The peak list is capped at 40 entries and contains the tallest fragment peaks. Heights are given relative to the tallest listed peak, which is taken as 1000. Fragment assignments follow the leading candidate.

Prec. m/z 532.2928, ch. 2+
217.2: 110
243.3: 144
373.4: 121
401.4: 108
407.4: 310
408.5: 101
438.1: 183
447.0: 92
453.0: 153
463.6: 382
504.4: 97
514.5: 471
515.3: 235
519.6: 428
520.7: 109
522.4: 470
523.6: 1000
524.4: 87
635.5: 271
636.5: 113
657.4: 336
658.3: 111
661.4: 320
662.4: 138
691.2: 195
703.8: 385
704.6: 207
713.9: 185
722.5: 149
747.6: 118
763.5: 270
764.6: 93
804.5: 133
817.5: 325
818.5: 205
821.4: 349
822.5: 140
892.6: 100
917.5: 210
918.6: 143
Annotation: 243.3 = y2-NH3, 407.4 = y3, 408.5 = y3 isotope, 447.0 = y7 2+, 522.4 = y4, 523.6 = prec-H2O 2+, 635.5 = y5, 636.5 = y5 isotope, 657.4 = b6, 658.3 = b6 isotope, 763.5 = y6, 764.6 = y6 isotope, 804.5 = b7, 892.6 = y7, 917.5 = b8, 918.6 = b8 isotope
Best match: GNEKLDFLK, confident, 99%
Mods: none
Chemical formula: C48H78N12O15
Calculated mass: 1062.5710 Da
Mass error: +0.1 ppm
Neutral mass: 1062.571 Da

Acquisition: Organisms in this study: Bathymodiolus thermophilus and Bathymodiolus azoricus. Sample details: material: gill tissue. The proteins were cleaved with trypsin. Fragment m/z values are accurate only to about 0.5.